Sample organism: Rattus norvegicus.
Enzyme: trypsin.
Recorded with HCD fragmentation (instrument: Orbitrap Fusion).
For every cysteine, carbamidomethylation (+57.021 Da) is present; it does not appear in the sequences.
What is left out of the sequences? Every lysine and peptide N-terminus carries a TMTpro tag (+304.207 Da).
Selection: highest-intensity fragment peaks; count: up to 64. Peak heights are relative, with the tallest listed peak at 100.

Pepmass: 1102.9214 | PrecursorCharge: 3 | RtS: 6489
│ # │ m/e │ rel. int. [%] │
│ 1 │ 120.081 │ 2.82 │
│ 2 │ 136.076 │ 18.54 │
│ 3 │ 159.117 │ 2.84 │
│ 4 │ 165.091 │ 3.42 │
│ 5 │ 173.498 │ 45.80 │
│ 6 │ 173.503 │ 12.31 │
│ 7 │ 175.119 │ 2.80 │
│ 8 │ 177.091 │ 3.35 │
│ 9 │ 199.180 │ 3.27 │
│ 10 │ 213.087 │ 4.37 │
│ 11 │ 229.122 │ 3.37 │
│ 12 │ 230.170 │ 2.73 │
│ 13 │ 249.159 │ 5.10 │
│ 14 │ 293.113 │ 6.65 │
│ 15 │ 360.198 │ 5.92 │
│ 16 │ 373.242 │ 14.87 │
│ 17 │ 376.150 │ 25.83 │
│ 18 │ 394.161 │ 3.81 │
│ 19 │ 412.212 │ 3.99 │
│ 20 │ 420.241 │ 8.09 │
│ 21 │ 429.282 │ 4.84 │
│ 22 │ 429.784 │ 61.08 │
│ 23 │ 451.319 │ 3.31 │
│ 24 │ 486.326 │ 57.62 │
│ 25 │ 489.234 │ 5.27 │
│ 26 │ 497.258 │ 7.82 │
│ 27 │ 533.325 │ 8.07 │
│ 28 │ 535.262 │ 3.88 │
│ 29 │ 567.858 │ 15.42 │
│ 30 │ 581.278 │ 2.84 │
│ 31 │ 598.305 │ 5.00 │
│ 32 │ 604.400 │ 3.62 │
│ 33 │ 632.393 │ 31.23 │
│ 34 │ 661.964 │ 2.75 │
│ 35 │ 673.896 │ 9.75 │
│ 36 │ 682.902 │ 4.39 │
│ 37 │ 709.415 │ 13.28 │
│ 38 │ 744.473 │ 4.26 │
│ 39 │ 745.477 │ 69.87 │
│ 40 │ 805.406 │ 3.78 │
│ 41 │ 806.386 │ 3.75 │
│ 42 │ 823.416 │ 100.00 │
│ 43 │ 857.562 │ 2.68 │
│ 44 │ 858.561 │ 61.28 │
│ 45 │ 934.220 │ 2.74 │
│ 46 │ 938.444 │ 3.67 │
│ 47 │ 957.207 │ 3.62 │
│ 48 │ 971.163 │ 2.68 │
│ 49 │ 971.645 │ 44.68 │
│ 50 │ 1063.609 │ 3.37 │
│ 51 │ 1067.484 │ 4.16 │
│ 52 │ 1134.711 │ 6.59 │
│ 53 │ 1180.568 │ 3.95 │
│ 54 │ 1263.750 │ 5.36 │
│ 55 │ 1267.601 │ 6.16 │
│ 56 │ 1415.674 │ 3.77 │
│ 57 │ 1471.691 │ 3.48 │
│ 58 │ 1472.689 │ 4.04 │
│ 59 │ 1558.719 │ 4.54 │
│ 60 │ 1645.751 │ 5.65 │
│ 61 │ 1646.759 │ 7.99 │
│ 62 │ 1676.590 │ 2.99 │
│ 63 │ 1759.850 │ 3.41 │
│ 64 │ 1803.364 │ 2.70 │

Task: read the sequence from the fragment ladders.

Precursor m/z = 1102.9214, charge = 3+, neutral mass = 3305.742 Da.

Beginning at water plus a proton (19.018), read the y ions from the C-terminus:
y1 175.119: +156.101 = R
y3 360.198: +185.079 = possibly A + N, or G + Q
y4 497.258: +137.060 = H
y5 598.305: +101.047 = T
y7 823.416: +225.111 = possibly P + Q
y8 938.444: +115.028 = D
y9 1067.484: +129.040 = E
y10 1180.568: +113.084 = L/I
y11 1267.601: +87.033 = S
y13 1471.691: +204.090 = possibly F + G
y14 1558.719: +87.028 = S
y15 1645.751: +87.032 = S
Subtracting the last y ion from MH+: 1661.00 = an unassigned stretch

From a start of one proton (1.007), the b ions read from the N-terminal end:
b1 420.241: +419.234 = D with the terminal +304.21
b2 533.325: +113.084 = L/I
b3 632.393: +99.068 = V
b4 745.477: +113.084 = L/I
b5 858.561: +113.084 = L/I
b6 971.645: +113.084 = L/I
b7 1134.711: +163.066 = Y
b8 1263.750: +129.039 = E

Between the cleavages of b 1263.750 and y 1645.751, by the precursor mass: 398.26 = an unassigned stretch

Result: DLVLLLYE<gap 398.26>SS<gap 204.090>SLED<gap 225.111>TH<gap 185.079>R, incomplete where a mass is shown. L = Leu or Ile.

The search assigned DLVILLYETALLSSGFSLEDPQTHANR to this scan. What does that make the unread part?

398.26 Da is TALL, whose residues add up to 398.253.
204.090 Da is GF, whose residues add up to 204.090.
225.111 Da is PQ, whose residues add up to 225.111.
185.079 Da is AN, whose residues add up to 185.080.
Its calculated mass is 3305.747 Da, and the precursor gives 3305.742.

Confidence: near certain
Explained peaks: 823.42 -> y7, 745.48 -> b4, 858.56 -> b5, 971.65 -> b6, 632.39 -> b3, 376.15 -> YET-H2O internal, 136.08 -> immonium Y, 420.24 -> b1, 533.33 -> b2, 1646.76 -> y15 iso1, 497.26 -> y4, 293.11 -> YE internal, 1134.71 -> b7, 1267.60 -> y11, 360.20 -> y3, 1645.75 -> y15, 1263.75 -> b8, 598.31 -> y5, 1558.72 -> y14, 213.09 -> DP internal, 1067.48 -> y9, 1472.69 -> y13 iso1, 412.21 -> y7++, 1180.57 -> y10, 535.26 -> PQTHA internal, 394.16 -> YET internal, 805.41 -> y7-H2O, 806.39 -> y7-NH3, 938.44 -> y8, 604.40 -> a3, 1471.69 -> y13, 581.28 -> y5-NH3, 120.08 -> immonium F, 175.12 -> y1